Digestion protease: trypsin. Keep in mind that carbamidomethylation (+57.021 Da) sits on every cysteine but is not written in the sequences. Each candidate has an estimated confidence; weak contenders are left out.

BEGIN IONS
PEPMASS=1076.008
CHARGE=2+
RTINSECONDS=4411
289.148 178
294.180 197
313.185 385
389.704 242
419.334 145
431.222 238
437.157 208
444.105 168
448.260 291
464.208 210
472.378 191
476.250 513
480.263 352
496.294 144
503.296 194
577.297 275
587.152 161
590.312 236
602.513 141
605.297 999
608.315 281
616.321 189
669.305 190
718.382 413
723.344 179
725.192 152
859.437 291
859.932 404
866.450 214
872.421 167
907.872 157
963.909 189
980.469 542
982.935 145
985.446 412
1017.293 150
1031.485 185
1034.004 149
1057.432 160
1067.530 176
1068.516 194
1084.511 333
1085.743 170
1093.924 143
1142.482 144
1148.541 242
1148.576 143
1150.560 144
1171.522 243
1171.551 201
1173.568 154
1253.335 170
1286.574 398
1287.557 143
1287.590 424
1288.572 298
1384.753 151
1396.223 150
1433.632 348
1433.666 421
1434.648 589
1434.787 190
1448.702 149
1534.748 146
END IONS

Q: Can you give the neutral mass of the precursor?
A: 2150.001 Da, found by subtracting 1.00728 from the m/z and multiplying the difference by 2.

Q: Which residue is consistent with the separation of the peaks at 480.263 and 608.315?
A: The gap is 128.052, which matches glutamine (Q), residue mass 128.059.

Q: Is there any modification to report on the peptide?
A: The answer is no.

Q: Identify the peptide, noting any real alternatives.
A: GLAAYELFDSVDFDQWFK (0.99)

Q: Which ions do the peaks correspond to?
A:
  294.180 y2
  313.185 b4
  476.250 b5
  480.263 y3
  577.297 a6
  590.312 y4-H2O
  605.297 b6
  608.315 y4
  718.382 b7
  723.344 y5
  980.469 b9
  985.446 y7
  1084.511 y8
  1148.576 b11-H2O
  1171.551 y9
  1286.574 y10
  1433.632 y11

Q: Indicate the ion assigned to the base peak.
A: At m/z 605.297: b6, corresponding to the first 6 residues (GLAAYE), charge 1+.

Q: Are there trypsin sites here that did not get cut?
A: No missed cleavages.

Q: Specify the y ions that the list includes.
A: y2, y3, y4, y5, y7, y8, y9, y10 and y11.

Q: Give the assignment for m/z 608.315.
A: Identity of m/z 608.315: y4 - the last 4 residues (QWFK), charge 1+.